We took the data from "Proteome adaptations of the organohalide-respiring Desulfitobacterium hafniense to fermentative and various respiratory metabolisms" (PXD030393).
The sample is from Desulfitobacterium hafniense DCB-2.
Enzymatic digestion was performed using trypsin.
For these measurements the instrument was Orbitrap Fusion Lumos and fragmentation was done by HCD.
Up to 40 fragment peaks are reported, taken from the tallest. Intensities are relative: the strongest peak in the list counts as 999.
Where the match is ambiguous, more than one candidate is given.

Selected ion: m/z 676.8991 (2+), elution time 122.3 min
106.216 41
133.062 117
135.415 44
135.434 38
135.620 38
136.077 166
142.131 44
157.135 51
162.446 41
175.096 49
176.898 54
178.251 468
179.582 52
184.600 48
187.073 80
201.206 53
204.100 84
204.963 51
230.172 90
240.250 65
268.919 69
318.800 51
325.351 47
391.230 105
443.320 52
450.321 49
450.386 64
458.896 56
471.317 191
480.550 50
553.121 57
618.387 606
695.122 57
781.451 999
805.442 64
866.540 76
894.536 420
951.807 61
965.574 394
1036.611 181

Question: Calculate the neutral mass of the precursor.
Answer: 1351.784 Da, where the mass equals 2 times (m/z − 1.00728).

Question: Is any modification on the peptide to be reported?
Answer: Yes, report a TMT 6/10/11-plex tag on the N-terminus.

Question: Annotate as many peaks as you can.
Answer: 133.062: y1 +N; 204.100: y2 +A; 471.317: b2 +[+229.1629]-QL; 618.387: b3 +F; 781.451: b4 +Y; 894.536: b5 +I; 965.574: b6 +A; 1036.611: b7 +A; 187.073: y2-NH3; 443.320: a2; 866.540: a5; 136.077: immonium Y; 230.172: intact tag

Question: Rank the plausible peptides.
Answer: [+229.1629]-QLFYIAALAN (99%)

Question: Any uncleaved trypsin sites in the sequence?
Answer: Missed sites: 0.